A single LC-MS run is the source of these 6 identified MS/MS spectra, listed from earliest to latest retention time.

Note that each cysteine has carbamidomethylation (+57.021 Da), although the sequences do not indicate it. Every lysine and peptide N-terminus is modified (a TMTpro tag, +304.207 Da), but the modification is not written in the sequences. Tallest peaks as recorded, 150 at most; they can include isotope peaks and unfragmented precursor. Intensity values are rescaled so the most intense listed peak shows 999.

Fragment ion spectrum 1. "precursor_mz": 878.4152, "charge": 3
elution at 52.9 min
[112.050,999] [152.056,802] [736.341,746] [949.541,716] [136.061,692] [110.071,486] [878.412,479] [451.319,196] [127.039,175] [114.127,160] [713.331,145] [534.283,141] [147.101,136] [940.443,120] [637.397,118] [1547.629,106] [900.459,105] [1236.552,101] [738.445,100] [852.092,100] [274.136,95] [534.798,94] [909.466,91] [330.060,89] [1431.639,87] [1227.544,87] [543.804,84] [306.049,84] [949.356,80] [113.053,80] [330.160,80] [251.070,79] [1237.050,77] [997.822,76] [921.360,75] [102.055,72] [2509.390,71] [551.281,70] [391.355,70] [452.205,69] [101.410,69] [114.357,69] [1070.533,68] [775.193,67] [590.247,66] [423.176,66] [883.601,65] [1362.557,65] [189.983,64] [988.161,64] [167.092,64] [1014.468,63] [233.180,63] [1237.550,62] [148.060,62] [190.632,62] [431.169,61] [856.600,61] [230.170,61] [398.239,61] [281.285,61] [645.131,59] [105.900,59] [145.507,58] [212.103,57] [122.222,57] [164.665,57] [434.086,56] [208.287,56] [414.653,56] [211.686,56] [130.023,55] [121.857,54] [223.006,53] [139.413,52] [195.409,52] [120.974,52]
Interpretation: NDSDPTY[Phospho]GQQGHPNTWK
ID confidence: 85%
Also possible: NDSDPT[Phospho]YGQQGHPNTWK (10%)
The fragments leave the site open.
Modifications: phosphorylation on Y7; Species: Homo sapiens
Matched peaks for the first candidate: b4 736.341 | y5 949.541 | imm H 110.071 | precursor^3 878.412 | y1 451.319 | b2 534.283 | y13-18^2 940.443 | y2 637.397 | b11 1547.629 | y3 738.445 | y6-18^2 534.798 | y6^2 543.804 | b9 1362.557

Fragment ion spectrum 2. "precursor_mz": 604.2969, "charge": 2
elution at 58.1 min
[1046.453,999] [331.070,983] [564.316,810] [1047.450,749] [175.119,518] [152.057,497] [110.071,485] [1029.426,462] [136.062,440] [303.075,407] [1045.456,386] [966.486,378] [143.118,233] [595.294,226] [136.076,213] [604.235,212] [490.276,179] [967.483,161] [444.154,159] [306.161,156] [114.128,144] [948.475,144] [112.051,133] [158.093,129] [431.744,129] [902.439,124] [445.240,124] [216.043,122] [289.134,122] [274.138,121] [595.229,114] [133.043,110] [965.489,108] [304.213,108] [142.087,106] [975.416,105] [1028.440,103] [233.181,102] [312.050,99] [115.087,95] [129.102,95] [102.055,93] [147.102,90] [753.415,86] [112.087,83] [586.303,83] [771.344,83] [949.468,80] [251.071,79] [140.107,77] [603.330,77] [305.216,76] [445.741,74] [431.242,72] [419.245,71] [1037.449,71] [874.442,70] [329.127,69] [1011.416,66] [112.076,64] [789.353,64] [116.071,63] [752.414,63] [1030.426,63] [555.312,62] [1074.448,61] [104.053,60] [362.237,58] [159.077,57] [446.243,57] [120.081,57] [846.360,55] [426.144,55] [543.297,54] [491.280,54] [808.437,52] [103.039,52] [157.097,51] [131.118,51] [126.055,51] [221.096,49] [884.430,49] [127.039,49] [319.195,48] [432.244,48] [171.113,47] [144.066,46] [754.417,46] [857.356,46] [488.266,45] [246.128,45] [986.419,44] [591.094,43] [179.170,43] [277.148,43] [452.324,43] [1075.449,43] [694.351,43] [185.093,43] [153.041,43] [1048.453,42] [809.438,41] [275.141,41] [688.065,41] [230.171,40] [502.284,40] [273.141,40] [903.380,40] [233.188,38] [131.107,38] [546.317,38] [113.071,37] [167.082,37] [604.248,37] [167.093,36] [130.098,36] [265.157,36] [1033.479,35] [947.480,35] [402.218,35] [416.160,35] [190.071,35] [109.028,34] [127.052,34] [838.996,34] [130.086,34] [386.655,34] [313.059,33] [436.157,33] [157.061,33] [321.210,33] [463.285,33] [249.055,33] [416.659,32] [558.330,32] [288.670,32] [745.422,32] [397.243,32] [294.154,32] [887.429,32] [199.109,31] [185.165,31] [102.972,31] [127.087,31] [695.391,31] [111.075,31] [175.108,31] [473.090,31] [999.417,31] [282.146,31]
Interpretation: GY[Phospho]PSLMR
ID confidence: 95%
Modifications: phosphorylation on Y2; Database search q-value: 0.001; Species: Homo sapiens
Matched peaks: y1 175.119 | precursor-18^2 595.294 | imm Y 136.076 | y2 306.161 | y1-17 158.093 | b5 902.439 | imm Y(ph) 216.043 | y2-17 289.134 | imm R-17 112.087 | y5-17 586.303 | b4-18 771.344 | tag ion 305.216 | y3 419.245 | a5 874.442 | b4 789.353 | precursor-98^2 555.312 | imm M 104.053 | b1 362.237 | y6 846.360 | b5-18 884.430 | y4-18 488.266 | b6 1033.479 | y3-17 402.218

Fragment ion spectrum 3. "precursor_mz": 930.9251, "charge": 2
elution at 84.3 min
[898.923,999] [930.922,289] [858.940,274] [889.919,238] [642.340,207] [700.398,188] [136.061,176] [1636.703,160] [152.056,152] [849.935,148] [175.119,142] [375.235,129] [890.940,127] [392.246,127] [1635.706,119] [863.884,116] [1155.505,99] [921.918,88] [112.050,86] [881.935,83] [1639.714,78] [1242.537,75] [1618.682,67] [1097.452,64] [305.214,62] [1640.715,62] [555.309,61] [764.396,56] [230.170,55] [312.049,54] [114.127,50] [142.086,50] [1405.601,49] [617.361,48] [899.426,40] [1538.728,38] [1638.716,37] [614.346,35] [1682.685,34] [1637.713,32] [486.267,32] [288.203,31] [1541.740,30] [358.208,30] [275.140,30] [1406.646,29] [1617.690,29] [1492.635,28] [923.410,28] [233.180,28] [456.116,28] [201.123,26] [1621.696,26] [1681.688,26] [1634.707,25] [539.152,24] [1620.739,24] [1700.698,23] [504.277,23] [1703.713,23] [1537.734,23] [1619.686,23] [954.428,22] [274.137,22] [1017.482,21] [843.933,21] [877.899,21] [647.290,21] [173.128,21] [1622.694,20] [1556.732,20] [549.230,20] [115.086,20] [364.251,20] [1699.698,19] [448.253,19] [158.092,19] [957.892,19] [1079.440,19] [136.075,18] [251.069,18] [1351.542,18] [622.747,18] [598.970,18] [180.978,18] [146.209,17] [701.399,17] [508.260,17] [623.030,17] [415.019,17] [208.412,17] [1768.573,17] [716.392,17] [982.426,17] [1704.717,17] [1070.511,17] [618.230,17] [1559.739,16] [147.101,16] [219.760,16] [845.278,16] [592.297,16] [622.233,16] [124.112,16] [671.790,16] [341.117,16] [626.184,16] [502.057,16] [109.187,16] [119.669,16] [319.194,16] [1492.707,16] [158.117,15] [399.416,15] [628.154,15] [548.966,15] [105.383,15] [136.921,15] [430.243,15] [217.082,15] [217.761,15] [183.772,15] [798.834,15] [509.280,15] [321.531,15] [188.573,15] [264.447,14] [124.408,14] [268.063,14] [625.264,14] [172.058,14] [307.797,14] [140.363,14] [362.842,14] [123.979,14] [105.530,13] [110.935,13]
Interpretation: SYSPY[Phospho]DM[Oxidation]LESIR
ID confidence: 99%
Modifications: phosphorylation on Y5 and oxidation on M7; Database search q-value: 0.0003
Matched peaks: precursor-64^2 898.923 | precursor^2 930.922 | b3 642.340 | y6-64 700.398 | y1 175.119 | y3 375.235 | b1 392.246 | y9-64 1155.505 | precursor-18^2 921.918 | precursor-98^2 881.935 | y10-64 1242.537 | b6 1097.452 | tag ion 305.214 | b2 555.309 | y6 764.396 | y11-64 1405.601 | y5 617.361 | precursor-64^2 13C 899.426 | a3 614.346 | y4-18 486.267 | y2 288.203 | y3-17 358.208 | internal PY[Phospho]D 456.116 | y4 504.277 | a5 954.428 | a1 364.251 | y1-17 158.092 | b6-18 1079.440 | imm Y 136.075 | y6-64 13C 701.399 | b5 982.426 | internal PY[Phospho]DM[Oxidation]LE 845.278

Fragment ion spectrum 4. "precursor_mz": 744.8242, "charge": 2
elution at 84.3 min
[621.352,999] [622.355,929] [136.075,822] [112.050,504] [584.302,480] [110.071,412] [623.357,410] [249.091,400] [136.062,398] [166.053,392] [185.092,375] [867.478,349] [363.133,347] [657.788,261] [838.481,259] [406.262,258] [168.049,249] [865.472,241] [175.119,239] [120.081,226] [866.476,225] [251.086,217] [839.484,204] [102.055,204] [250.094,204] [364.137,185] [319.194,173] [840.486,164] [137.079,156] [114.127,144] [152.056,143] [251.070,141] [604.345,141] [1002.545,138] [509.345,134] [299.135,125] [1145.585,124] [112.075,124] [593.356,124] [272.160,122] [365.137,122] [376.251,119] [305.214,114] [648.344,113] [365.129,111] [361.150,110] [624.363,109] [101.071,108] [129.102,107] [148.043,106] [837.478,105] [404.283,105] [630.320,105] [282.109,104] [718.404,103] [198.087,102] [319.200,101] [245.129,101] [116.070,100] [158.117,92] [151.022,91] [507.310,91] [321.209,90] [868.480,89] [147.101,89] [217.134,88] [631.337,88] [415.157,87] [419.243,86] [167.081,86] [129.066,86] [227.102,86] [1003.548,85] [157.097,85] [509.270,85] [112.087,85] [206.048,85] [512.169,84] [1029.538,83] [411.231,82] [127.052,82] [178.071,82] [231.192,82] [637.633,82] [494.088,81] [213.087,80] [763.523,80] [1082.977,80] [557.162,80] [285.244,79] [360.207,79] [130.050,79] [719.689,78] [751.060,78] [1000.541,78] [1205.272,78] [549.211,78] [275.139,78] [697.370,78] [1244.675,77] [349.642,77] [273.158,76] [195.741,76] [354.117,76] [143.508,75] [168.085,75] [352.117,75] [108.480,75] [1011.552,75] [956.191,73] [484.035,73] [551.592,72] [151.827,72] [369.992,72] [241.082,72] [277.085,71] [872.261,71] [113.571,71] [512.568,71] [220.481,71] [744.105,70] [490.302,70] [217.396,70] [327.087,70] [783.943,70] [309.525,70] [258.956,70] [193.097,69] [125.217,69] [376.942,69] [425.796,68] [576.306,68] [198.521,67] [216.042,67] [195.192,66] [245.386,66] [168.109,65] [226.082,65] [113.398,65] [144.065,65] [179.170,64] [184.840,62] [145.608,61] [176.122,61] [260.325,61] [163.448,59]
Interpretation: TTNPFYNT[Phospho]M[Oxidation]
ID confidence: 95%
Also possible: TTNPFY[Phospho]NTM[Oxidation] (5%)
The fragments leave the site open.
Modifications: phosphorylation on T8 and oxidation on M9; Species: Homo sapiens
Matched peaks for the first candidate: b3 621.352 | imm Y 136.075 | y2-98 249.091 | y1 166.053 | y3-98 363.133 | b1 406.262 | b5 865.472 | imm F 120.081 | b5 13C 866.476 | y1-64 102.055 | y3-98 13C 364.137 | imm Y 13C 137.079 | a3 593.356 | tag ion 305.214 | y1-18 148.043 | a5 837.478 | b4 718.404 | b2 507.310

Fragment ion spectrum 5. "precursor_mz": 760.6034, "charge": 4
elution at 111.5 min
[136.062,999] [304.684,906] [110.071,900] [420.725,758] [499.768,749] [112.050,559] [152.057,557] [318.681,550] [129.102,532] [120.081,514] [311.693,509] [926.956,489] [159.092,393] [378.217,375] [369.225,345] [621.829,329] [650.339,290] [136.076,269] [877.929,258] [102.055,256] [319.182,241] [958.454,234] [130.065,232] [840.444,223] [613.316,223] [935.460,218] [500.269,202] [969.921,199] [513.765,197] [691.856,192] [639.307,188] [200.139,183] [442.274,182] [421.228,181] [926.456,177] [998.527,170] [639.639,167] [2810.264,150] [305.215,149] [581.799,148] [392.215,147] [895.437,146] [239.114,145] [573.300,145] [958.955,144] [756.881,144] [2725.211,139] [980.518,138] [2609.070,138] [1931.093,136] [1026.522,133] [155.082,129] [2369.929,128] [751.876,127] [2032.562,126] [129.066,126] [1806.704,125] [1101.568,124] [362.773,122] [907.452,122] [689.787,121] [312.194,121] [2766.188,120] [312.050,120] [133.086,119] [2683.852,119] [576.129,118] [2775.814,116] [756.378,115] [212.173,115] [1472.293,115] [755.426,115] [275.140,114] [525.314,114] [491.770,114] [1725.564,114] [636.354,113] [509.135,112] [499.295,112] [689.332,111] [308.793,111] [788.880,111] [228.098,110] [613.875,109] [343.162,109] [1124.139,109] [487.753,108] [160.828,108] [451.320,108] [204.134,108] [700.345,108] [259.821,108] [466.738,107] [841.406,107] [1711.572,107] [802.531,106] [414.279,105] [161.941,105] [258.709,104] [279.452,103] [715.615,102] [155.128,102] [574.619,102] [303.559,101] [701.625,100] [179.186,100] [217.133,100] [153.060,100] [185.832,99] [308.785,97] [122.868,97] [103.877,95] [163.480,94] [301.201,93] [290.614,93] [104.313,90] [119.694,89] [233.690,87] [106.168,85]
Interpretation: HGHFGWPGWEM[Oxidation]GPPGNWS[Phospho]PRPPR
ID confidence: 95%
Modifications: oxidation on M11 and phosphorylation on S18; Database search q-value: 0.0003; Species: Homo sapiens
Matched peaks: imm H 110.071 | b5^2 420.725 | b3^2 318.681 | imm F 120.081 | y5^2 311.693 | imm W 159.092 | y3 369.225 | y11-98^2 621.829 | y12-98^2 650.339 | imm E 102.055 | b3^2 13C 319.182 | y17-98^2 958.454 | b5 840.444 | b6^2 513.765 | b1 442.274 | b5^2 13C 421.228 | a6 998.527 | tag ion 305.215 | b8-18^2 581.799 | b4^2 392.215 | y10-98^2 573.300 | y17-98^2 13C 958.955 | b6 1026.522 | y5^2 13C 312.194 | b3 636.354 | b2 499.295 | a1 414.279

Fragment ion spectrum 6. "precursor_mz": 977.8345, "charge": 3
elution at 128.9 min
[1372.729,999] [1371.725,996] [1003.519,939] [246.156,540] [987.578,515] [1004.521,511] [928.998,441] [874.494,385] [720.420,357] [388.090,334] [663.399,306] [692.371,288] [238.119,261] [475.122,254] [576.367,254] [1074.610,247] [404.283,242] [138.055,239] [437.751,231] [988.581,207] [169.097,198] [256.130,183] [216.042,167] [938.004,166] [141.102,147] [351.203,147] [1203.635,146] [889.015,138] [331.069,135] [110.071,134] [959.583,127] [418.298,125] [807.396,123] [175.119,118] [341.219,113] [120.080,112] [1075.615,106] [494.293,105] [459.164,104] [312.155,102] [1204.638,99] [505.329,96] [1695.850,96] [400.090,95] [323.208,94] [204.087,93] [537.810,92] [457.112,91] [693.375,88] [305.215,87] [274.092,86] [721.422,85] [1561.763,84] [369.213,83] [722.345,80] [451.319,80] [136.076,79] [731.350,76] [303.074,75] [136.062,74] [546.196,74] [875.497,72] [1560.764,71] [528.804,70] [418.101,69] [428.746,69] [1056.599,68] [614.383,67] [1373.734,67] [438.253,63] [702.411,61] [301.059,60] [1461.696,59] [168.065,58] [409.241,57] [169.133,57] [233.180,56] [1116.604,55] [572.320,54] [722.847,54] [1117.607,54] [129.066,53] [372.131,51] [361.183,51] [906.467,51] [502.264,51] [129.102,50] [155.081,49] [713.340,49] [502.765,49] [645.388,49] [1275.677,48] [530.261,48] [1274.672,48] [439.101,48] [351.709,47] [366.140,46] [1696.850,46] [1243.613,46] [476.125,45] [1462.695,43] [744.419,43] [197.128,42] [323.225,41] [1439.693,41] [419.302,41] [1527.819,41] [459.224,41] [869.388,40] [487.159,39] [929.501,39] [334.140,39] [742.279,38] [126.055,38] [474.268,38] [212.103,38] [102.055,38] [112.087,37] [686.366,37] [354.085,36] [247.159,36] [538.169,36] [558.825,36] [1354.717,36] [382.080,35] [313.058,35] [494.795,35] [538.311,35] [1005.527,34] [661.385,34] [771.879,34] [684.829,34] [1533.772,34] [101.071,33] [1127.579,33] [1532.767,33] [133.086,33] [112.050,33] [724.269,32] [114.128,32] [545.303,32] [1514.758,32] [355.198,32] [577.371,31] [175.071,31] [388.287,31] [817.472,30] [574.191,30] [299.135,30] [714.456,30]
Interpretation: VTASGPGLSSY[Phospho]GVPASLPVDFAIDAR
ID confidence: 95%
Modifications: phosphorylation on Y11; Species: Homo sapiens
Matched peaks: y13 13C 1372.729 | y13 1371.725 | y9 1003.519 | y2 246.156 | b8 987.578 | y9 13C 1004.521 | b7 874.494 | b5 720.420 | internal SY[Phospho]G 388.090 | b4 663.399 | y6 692.371 | internal PAS-18 238.119 | internal SSY[Phospho]G 475.122 | b3 576.367 | b9 1074.610 | b1 404.283 | b8 13C 988.581 | internal PA 169.097 | internal PAS 256.130 | imm Y(ph) 216.042 | internal PA-28 141.102 | y11 1203.635 | internal SY[Phospho] 331.069 | a8 959.583 | y7 807.396 | y1 175.119 | imm F 120.080 | b9 13C 1075.615 | internal PVD 312.155 | y11 13C 1204.638 | b2 505.329 | internal SSY[Phospho]-18 400.090 | y6 13C 693.375 | tag ion 305.215 | b5 13C 721.422 | b13 13C 1561.763 | internal PASL 369.213 | imm Y 136.076 | internal SY[Phospho]-28 303.074 | b7 13C 875.497 | b13 1560.764 | internal SSY[Phospho] 418.101 | b9-18 1056.599 | y13 13C2 1373.734 | b5-18 702.411 | internal Y[Phospho]G 301.059 | b12 1461.696 | internal VP-28 169.133 | y10 1116.604 | y10 13C 1117.607 | y3 361.183 | y8 906.467 | y9^2 502.264 | internal GP 155.081 | y9^2 13C 502.765 | b4-18 645.388 | y12 13C 1275.677 | internal PVDFA 530.261 | y12 1274.672 | internal SSY[Phospho]G 13C 476.125 | b12 13C 1462.695 | internal VP 197.128 | y15 1527.819 | internal PVDF 459.224 | internal SY[Phospho]GV 487.159 | internal DFA 334.140 | y4 474.268 | internal GPG 212.103 | imm R-17 112.087 | y13^2 686.366 | y2 13C 247.159 | internal SY[Phospho]-18 313.058 | y9 13C2 1005.527 | a13 13C 1533.772 | a13 1532.767 | y5 545.303 | internal PGLS 355.198 | b3 13C 577.371 | internal SS 175.071 | b6 817.472 | internal SGPG 299.135

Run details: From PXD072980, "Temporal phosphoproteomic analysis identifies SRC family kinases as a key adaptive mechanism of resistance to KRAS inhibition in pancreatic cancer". The sample material stems from Homo sapiens. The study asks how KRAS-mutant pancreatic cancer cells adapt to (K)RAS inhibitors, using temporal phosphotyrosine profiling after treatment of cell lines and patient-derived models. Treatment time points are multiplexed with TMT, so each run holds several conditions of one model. Tryptic peptides TMT-labelled and pooled; phosphotyrosine immunoprecipitation (4G10, PT66) then Fe-NTA cleanup; C18 capillary nanoLC, DDA on Orbitrap Exploris 480; crude total peptides run on Q Exactive Plus for channel normalisation. Cleaved with trypsin. Spectra from Orbitrap Exploris 480, fragmentation method HCD.